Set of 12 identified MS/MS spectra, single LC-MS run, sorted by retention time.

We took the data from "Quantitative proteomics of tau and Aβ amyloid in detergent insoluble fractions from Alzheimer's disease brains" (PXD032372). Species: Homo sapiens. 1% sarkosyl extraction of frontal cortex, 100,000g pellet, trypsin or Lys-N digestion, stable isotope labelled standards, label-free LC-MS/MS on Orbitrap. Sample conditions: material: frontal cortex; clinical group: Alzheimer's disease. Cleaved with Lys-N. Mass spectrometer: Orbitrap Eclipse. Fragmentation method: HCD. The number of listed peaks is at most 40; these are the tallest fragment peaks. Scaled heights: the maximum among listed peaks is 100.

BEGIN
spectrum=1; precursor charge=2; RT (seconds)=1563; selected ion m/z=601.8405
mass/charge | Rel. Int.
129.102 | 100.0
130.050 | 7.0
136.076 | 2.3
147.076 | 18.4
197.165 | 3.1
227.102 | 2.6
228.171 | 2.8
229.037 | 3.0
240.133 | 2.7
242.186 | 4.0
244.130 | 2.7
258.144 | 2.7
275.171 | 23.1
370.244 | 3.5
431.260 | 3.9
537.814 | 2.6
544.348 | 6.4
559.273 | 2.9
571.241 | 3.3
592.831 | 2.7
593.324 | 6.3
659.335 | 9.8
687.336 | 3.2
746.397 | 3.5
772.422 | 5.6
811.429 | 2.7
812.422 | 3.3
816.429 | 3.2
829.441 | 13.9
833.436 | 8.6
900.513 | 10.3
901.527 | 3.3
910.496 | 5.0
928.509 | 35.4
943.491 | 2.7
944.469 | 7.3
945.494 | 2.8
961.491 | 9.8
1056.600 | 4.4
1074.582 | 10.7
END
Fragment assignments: 928.509 (b9) | 275.171 (y2) | 147.076 (y1) | 829.441 (b8) | 1074.582 (y10) | 900.513 (a9) | 961.491 (y9) | 659.335 (b6) | 833.436 (y8) | 944.469 (y9-NH3) | 130.050 (y1-NH3) | 544.348 (y5) | 593.324 (precursor-NH3 2+) | 772.422 (b7) | 910.496 (b9-H2O) | 1056.600 (b10) | 242.186 (b2) | 431.260 (y4) | 746.397 (y7) | 370.244 (b3) | 228.171 (int(VK)) | 811.429 (b8-H2O) | 258.144 (y2-NH3) | 592.831 (precursor-H2O 2+) | 943.491 (y9-H2O)
ID: KLQSSDLGVKQ
ID confidence: 99%
Formula: C51H91N15O18; Calculated mass: 1201.6667 Da; Source protein: Protein RUFY3 (RUFY3, Q7L099); Species: Homo sapiens

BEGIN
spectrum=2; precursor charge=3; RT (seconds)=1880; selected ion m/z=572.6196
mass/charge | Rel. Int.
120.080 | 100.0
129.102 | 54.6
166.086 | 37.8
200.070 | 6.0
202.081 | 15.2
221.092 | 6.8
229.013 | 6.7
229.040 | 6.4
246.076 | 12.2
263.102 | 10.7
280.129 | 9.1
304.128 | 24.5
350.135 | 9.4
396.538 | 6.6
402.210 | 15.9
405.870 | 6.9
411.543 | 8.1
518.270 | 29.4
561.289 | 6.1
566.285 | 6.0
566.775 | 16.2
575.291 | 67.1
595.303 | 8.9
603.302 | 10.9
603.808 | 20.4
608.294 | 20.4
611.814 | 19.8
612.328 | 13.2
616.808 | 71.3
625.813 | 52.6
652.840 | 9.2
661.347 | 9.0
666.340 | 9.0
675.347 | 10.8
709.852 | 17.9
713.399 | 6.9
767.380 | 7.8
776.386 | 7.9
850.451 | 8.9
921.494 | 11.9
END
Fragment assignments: 120.080 (imm. F) | 616.808 (b11-H2O 2+) | 575.291 (b10 2+) | 625.813 (b11 2+) | 166.086 (y1) | 518.270 (b9 2+) | 709.852 (b13-H2O 2+) | 566.775 (b10-NH3 2+) | 202.081 (int(SN)) | 921.494 (b8) | 675.347 (b12 2+) | 263.102 (y2-NH3) | 350.135 (y3-NH3) | 280.129 (y2) | 666.340 (b12-H2O 2+) | 850.451 (b7) | 713.399 (b6) | 566.285 (b10-H2O 2+)
ID: KNQQITHANNTVSNF
ID confidence: 99%
Formula: C72H114N24O25; Calculated mass: 1714.8387 Da; Source protein: Heat shock protein 105 kDa (HSPH1, Q92598); Species: Homo sapiens

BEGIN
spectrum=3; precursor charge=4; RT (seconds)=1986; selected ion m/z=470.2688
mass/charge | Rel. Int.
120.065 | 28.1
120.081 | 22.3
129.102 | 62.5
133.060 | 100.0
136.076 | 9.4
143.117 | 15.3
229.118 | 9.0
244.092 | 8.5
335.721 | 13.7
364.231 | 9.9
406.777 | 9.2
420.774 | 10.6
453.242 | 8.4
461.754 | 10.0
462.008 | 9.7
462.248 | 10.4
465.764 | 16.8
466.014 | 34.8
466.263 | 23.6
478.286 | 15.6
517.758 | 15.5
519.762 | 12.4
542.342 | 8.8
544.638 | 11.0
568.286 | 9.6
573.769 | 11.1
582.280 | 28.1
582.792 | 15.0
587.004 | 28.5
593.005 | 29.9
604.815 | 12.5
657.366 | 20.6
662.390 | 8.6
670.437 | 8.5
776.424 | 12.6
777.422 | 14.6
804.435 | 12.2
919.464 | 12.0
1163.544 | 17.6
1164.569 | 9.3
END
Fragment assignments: 466.014 (precursor-NH3 4+) | 587.004 (b16 3+) | 120.065 (y1) | 466.263 (precursor-NH3 4+ isotope) | 120.081 (imm. F) | 465.764 (precursor-H2O 4+) | 478.286 (b9 2+) | 335.721 (b6 2+) | 776.424 (y7) | 604.815 (y11 2+) | 519.762 (y9 2+) | 420.774 (b8 2+) | 462.248 (y8 2+) | 364.231 (b7 2+) | 542.342 (b5) | 670.437 (b6) | 453.242 (y8-H2O 2+)
ID: KRVGTKGLDFSDRIGKT
ID confidence: 90%
Formula: C81H140N26O25; Calculated mass: 1877.0483 Da; Source protein: Dynactin subunit 2 (DCTN2, Q13561); Species: Homo sapiens

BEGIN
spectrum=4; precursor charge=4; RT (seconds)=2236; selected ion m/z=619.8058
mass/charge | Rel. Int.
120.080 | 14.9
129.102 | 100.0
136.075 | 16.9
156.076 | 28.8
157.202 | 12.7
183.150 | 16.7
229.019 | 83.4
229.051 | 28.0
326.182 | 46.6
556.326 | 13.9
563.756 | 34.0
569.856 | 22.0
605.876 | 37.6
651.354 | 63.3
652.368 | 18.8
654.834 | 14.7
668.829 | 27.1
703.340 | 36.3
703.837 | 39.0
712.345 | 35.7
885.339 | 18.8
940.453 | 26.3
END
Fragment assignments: 651.354 (y6) | 326.182 (y6 2+) | 703.837 (b14-NH3 2+) | 703.340 (b21 3+) | 712.345 (b14 2+) | 563.756 (b11 2+) | 156.076 (y1) | 668.829 (b13 2+) | 940.453 (y9)
ID: KISEDSNHGSAPLSLSSDPGKVNH
ID confidence: 90%
Formula: C103H166N32O39; Calculated mass: 2475.1990 Da; Source protein: 1-phosphatidylinositol 4,5-bisphosphate phosphodiesterase beta-1 (PLCB1, Q9NQ66); Species: Homo sapiens

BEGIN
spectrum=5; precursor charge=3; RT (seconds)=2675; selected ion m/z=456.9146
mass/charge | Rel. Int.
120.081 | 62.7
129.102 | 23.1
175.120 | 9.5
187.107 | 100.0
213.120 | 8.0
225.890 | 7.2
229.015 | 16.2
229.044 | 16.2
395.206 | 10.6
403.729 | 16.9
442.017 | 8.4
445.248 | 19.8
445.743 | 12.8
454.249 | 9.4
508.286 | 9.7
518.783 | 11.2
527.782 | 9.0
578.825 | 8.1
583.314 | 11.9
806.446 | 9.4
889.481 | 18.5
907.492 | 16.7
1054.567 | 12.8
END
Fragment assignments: 187.107 (y2) | 120.081 (imm. F) | 445.248 (b8-H2O 2+) | 889.481 (b8-H2O) | 403.729 (b7 2+) | 907.492 (b8) | 1054.567 (b9) | 445.743 (b8-NH3 2+) | 583.314 (b10-NH3 2+) | 518.783 (b9-H2O 2+) | 508.286 (b4) | 454.249 (b8 2+) | 806.446 (b7) | 527.782 (b9 2+)
ID: KIEHLNATFQPA
ID confidence: 90%
Formula: C62H97N17O18; Calculated mass: 1367.7197 Da; Source protein: Arf-GAP with dual PH domain-containing protein 1 (ADAP1, O75689); Species: Homo sapiens

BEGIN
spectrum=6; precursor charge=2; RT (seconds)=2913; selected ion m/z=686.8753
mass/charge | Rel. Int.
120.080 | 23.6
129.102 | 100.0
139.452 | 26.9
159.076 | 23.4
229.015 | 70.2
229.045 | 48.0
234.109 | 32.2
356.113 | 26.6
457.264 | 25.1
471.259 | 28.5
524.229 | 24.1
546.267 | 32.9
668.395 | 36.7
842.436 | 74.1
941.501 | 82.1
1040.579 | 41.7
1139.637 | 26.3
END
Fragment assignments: 941.501 (b10) | 842.436 (b9) | 1040.579 (b11) | 234.109 (y3) | 471.259 (b10 2+) | 1139.637 (b12)
ID: KAIADTGANVVVTGG
ID confidence: 90%
Formula: C58H101N17O21; Calculated mass: 1371.7358 Da; Source protein: T-complex protein 1 subunit theta (CCT8, P50990); Species: Homo sapiens

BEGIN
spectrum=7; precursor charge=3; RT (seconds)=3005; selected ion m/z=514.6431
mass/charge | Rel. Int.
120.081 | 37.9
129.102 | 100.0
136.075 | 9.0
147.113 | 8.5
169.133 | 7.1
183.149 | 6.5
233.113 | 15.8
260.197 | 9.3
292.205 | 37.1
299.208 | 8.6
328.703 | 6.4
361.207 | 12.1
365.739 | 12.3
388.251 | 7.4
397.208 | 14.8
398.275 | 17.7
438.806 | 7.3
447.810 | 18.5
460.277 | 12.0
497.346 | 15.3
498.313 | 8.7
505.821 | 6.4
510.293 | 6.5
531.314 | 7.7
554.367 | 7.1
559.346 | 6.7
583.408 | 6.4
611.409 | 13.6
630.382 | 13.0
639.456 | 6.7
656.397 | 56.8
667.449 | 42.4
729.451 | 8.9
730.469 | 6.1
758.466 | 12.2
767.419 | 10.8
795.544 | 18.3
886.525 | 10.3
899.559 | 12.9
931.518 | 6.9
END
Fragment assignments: 129.102 (y1-H2O) | 656.397 (y6) | 120.081 (imm. F) | 397.208 (int(PVAE)) | 758.466 (b6) | 460.277 (y4) | 886.525 (b7) | 260.197 (y2) | 498.313 (b4) | 147.113 (y1) | 931.518 (y8) | 559.346 (y5) | 510.293 (int(PVAEL)) | 328.703 (y6 2+) | 730.469 (a6)
ID: KRNVIFQPVAELK
ID confidence: 99%
Formula: C71H120N20O18; Calculated mass: 1540.9089 Da; Source protein: ATP-dependent 6-phosphofructokinase, platelet type (PFKP, Q01813); Species: Homo sapiens
Probably co-isolated: KGIVVGIKVD/2 at m/z 514.33, with 233.113 (y2) | 299.208 (b3) | 361.207 (y3) | 398.275 (b4) | 497.346 (b5) | 531.314 (y5) | 554.367 (b6) | 630.382 (y6) | 667.449 (b7) | 729.451 (y7) | 795.544 (b8) | 899.559 (y9)

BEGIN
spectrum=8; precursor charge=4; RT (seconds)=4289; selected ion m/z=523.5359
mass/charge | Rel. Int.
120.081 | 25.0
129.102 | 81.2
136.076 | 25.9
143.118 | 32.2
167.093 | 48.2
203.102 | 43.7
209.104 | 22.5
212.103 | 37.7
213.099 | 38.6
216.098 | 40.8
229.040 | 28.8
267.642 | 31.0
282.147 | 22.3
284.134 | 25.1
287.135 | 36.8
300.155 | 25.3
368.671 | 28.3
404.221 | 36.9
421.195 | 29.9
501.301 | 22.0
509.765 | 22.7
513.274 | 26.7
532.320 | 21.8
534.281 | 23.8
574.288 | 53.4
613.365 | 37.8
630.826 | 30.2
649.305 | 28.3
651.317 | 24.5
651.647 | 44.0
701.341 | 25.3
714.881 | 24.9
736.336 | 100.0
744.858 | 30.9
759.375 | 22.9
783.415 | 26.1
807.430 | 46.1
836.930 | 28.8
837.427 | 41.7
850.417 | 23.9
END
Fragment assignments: 574.288 (b10 2+) | 807.430 (b7) | 203.102 (y2) | 404.221 (b7 2+) | 630.826 (b11 2+) | 783.415 (b14 2+) | 300.155 (y3) | 714.881 (b13 2+) | 509.765 (b9 2+) | 282.147 (y3-H2O) | 532.320 (int(PAHLL))
ID: KLEGHELPNELPAHLLPPS
ID confidence: 90%
Formula: C95H151N25O28; Calculated mass: 2090.1160 Da; Source protein: EH domain-containing protein 3 (EHD3, Q9NZN3); Species: Homo sapiens

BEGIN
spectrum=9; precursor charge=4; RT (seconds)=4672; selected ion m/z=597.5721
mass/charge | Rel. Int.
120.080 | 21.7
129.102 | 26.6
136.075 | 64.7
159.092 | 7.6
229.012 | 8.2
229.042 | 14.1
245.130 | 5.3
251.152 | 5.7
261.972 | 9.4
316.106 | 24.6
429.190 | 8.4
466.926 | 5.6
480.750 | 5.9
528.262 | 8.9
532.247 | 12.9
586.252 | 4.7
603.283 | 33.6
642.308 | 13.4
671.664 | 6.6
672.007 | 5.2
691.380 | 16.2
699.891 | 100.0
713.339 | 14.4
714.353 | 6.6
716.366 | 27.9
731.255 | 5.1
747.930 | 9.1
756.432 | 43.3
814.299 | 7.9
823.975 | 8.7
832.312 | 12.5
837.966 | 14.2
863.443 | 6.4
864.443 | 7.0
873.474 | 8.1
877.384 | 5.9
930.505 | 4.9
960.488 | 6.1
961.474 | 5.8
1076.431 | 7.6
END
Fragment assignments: 699.891 (b12 2+) | 136.075 (imm. Y) | 756.432 (b13 2+) | 316.106 (y2) | 691.380 (b18 3+) | 713.339 (y6) | 837.966 (b14 2+) | 642.308 (y5) | 747.930 (b13-NH3 2+) | 528.262 (y4) | 429.190 (y3) | 873.474 (b15 2+) | 466.926 (b12 3+) | 930.505 (b16 2+)
ID: KSRNNILRTSLDLYANVIHC(+57.02)
ID confidence: 90%
Formula: C102H171N33O31S; Calculated mass: 2386.2539 Da; Source protein: Isocitrate dehydrogenase [NAD] subunit gamma, mitochondrial (IDH3G, P51553); Species: Homo sapiens

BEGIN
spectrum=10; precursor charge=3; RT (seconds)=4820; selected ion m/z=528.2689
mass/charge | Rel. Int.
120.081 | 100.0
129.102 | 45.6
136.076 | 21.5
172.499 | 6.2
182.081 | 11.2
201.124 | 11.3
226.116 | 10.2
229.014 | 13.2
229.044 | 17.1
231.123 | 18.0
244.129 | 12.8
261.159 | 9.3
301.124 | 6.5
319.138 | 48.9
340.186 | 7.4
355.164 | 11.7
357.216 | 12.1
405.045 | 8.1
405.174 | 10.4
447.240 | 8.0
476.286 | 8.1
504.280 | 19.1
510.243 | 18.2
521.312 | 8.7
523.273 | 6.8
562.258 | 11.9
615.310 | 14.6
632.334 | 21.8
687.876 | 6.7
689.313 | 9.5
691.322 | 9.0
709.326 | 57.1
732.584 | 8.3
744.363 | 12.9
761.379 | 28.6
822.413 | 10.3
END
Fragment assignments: 120.081 (imm. F) | 709.326 (y5) | 319.138 (y2) | 761.379 (b6) | 632.334 (b5) | 136.076 (imm. Y) | 504.280 (b4) | 615.310 (b5-NH3) | 744.363 (b6-NH3) | 244.129 (b2) | 357.216 (b3) | 562.258 (y4) | 355.164 (y5 2+) | 182.081 (y1) | 405.174 (int(FQE)) | 822.413 (y6) | 226.116 (b2-H2O) | 261.159 (int(IF)) | 691.322 (y5-H2O) | 476.286 (a4) | 447.240 (y3) | 340.186 (b3-NH3)
ID: KDIFQEIFDKHY
ID confidence: 99%
Formula: C75H107N17O21; Calculated mass: 1581.7827 Da; Source protein: Isocitrate dehydrogenase [NADP], mitochondrial (IDH2, P48735); Species: Homo sapiens

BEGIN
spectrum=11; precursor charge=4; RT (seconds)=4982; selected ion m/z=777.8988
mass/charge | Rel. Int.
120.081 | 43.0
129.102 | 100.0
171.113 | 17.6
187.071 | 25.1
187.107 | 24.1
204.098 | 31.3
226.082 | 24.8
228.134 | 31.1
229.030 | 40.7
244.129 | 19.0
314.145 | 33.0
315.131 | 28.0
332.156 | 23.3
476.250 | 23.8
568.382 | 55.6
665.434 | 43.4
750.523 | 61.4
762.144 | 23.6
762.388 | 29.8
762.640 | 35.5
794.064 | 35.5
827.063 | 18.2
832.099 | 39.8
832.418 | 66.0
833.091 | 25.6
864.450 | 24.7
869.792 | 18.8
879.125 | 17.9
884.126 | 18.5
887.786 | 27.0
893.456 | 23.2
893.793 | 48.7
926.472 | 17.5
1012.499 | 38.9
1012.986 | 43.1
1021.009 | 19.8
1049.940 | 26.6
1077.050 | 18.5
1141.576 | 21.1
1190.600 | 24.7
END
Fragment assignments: 893.793 (b25 3+ isotope) | 120.081 (imm. F) | 1012.499 (b19 2+) | 794.064 (b22 3+) | 314.145 (y3-H2O) | 204.098 (y2) | 315.131 (y3-NH3) | 187.071 (y2-NH3) | 1190.600 (b22 2+) | 476.250 (b4) | 332.156 (y3) | 893.456 (b25 3+) | 926.472 (b26 3+)
ID: KAFEPATGRVIATFTC(+57.02)SGEKEVNLAVQNA
ID confidence: 90%
Formula: C135H218N38O44S; Calculated mass: 3107.5710 Da; Source protein: 4-trimethylaminobutyraldehyde dehydrogenase (ALDH9A1, P49189); Species: Homo sapiens

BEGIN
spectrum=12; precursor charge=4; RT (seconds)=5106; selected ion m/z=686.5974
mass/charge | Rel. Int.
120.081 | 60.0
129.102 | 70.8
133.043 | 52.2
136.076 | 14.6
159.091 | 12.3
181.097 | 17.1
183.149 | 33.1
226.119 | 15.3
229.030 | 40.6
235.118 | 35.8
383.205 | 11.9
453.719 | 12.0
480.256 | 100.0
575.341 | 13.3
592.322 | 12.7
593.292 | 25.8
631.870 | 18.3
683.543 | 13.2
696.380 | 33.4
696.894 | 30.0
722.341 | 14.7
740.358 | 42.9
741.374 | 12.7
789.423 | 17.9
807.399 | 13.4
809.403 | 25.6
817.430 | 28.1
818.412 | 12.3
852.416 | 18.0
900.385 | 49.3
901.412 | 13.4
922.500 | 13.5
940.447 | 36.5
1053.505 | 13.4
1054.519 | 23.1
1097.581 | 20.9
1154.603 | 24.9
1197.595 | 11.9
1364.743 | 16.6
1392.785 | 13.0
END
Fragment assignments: 480.256 (y4) | 120.081 (imm. F) | 133.043 (imm. C(cam)) | 900.385 (b7) | 740.358 (b6) | 817.430 (y16 2+) | 593.292 (b5) | 852.416 (y8) | 226.119 (int(GPA)) | 722.341 (b6-H2O) | 922.500 (y18 2+) | 383.205 (y3)
ID: KTFDTFC(+57.02)PLGPALVTKDSVADPHNL
ID confidence: 90%
Formula: C123H191N31O38S; Calculated mass: 2742.3687 Da